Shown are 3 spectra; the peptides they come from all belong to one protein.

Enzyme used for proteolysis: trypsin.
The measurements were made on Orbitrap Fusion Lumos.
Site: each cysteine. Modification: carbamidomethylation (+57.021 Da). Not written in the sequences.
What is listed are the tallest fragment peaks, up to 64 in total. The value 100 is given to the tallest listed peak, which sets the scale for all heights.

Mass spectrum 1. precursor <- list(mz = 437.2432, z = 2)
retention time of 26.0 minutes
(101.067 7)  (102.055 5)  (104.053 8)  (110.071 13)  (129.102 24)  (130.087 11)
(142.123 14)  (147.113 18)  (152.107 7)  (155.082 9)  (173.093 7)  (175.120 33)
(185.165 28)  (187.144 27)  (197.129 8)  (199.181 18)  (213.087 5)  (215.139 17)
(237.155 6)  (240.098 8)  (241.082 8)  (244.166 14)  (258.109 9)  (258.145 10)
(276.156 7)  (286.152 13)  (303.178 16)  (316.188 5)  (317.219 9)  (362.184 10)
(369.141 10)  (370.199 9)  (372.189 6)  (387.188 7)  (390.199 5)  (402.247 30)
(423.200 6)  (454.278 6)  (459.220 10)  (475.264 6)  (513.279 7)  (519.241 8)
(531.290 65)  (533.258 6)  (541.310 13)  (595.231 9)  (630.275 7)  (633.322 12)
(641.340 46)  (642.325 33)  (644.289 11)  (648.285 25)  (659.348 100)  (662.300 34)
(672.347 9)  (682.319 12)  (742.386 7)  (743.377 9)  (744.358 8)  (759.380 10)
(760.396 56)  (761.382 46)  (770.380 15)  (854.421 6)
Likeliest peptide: LTQEVQR
How sure: very strong
Runners-up: none in contention
Assigned peaks:
| m/z | ion |
|---|---|
| 659.348 | y5 |
| 531.290 | y4 |
| 760.396 | y6 |
| 641.340 | y5-H2O |
| 642.325 | y5-NH3 |
| 175.120 | y1 |
| 402.247 | y3 |
| 187.144 | a2 |
| 215.139 | b2 |
| 303.178 | y2 |
| 286.152 | y2-NH3 |
| 743.377 | y6-NH3 |
| 258.109 | QE internal |
| 240.098 | QE-H2O internal |
| 197.129 | b2-H2O |
| 742.386 | y6-H2O |
| 513.279 | y4-H2O |
| 372.189 | y6-NH3++ |
| 102.055 | imm. E |
Likely also present: EAMSHGLK, charge 2, m/z 436.72; its peaks: y1 147.113, y3 317.219, y4 454.278, y5 541.310, y6 672.347

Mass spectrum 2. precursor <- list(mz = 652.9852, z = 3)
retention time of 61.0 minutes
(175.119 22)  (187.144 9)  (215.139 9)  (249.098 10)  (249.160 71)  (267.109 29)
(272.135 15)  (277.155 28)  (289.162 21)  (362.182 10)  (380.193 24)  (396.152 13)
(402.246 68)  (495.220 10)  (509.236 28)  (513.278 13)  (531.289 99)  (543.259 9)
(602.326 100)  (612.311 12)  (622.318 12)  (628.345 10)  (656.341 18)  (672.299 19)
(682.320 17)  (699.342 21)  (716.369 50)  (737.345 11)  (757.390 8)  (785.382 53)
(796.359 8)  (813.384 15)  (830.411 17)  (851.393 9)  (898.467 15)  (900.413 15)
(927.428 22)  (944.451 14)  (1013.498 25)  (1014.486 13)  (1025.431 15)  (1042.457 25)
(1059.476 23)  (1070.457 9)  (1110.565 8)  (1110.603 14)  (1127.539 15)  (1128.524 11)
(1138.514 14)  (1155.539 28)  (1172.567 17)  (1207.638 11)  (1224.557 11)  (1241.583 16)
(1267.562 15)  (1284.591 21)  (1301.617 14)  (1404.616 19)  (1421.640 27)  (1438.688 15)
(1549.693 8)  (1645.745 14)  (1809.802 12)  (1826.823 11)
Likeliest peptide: LYLEHEIDNNNAEINR
How sure: very strong
Runners-up: none in contention
Assigned peaks:
| m/z | ion |
|---|---|
| 602.326 | y5 |
| 531.289 | y4 |
| 249.160 | a2 |
| 402.246 | y3 |
| 785.382 | b6 |
| 716.369 | y6 |
| 267.109 | EH internal |
| 277.155 | b2 |
| 1155.539 | y10-NH3 |
| 509.236 | LEHE internal |
| 1421.640 | y12-NH3 |
| 1013.498 | b8 |
| 1042.457 | y9-NH3 |
| 380.193 | LEH internal |
| 1059.476 | y9 |
| 175.119 | y1 |
| 927.428 | y8-NH3 |
| 699.342 | y6-NH3 |
| 289.162 | y2 |
| 1284.591 | y11-NH3 |
| 656.341 | b5 |
| 1172.567 | y10 |
| 830.411 | y7 |
| 1241.583 | b10 |
| 272.135 | y2-NH3 |
| 1127.539 | b9 |
| 898.467 | b7 |
| 813.384 | y7-NH3 |
| 1301.617 | y11 |
| 944.451 | y8 |
| 396.152 | EHE internal |
| 513.278 | y4-H2O |
| 1826.823 | y15-NH3 |
| 1224.557 | b10-NH3 |
| 362.182 | LEH-H2O internal |
| 628.345 | a5 |
| 249.098 | EH-H2O internal |
| 495.220 | HEID internal |
| 543.259 | YLEH internal |
| 757.390 | a6 |
| 1549.693 | y13-H2O |

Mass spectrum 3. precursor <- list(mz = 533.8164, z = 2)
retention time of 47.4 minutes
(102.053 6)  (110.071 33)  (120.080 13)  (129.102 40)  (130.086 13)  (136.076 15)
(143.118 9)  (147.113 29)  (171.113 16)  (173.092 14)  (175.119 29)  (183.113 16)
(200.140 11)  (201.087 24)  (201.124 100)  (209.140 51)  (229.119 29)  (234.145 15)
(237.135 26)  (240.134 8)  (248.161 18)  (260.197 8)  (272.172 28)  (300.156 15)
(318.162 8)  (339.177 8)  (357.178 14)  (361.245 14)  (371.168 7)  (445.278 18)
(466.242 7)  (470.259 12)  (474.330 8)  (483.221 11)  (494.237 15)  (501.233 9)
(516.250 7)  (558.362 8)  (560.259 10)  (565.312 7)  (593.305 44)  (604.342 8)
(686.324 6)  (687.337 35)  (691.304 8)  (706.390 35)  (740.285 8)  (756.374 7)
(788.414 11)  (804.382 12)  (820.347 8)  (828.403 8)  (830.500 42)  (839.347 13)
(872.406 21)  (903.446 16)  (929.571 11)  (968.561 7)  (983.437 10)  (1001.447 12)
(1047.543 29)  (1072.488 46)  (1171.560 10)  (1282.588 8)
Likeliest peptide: HVADAVILTK
How sure: very strong
Runners-up: none in contention
Assigned peaks:
| m/z | ion |
|---|---|
| 209.140 | a2 |
| 593.305 | b6 |
| 830.500 | y8 |
| 129.102 | y1-H2O |
| 706.390 | b7 |
| 110.071 | imm. H |
| 147.113 | y1 |
| 237.135 | b2 |
| 248.161 | y2 |
| 494.237 | b5 |
| 361.245 | y3 |
| 357.178 | VADA internal |
| 130.086 | y1-NH3 |
| 929.571 | y9 |
| 474.330 | y4 |
| 466.242 | a5 |
| 565.312 | a6 |
Likely also present: DLAEVAECNHQVSK, charge 3, m/z 533.92; its peaks: b2 229.119, y2 234.145, b3 300.156, y7 872.406, y8 1001.447, y9 1072.488, y10 1171.560

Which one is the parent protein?
Cilia- and flagella-associated protein 58 central coiled coil domain-containing protein (g.34947, A0A1B6ES40, Cuerna arida).

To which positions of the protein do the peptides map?
LTQEVQR (118-124), LYLEHEIDNNNAEINR (437-452), HVADAVILTK (467-476).

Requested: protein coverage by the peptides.
33 of 736 amino acid residues (4%).